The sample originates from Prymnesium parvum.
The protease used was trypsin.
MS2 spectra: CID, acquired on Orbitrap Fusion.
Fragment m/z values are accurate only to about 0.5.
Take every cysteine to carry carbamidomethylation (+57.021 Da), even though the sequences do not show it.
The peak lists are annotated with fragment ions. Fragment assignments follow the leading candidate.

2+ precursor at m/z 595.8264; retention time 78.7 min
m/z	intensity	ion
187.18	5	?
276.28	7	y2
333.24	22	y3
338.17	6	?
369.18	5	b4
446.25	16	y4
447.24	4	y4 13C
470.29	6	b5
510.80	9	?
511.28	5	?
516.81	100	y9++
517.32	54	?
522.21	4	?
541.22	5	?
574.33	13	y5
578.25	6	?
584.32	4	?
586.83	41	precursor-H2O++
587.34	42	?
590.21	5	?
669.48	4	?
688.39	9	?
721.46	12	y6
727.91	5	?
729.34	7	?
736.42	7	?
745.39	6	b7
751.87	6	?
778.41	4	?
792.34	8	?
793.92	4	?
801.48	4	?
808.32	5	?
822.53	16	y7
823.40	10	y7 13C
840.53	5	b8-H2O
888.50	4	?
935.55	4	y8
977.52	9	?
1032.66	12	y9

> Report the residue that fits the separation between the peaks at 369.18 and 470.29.
Here the gap is 101.11, a match for threonine (T) with its residue mass of 101.05.

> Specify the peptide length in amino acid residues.
Its length is 11 residues.

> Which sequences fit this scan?
GTPITFQLGTR - firm, 99%

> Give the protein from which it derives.
peptidylprolyl isomerase (AB1Y20_021007, A0AB34JH55), residues 113 to 123.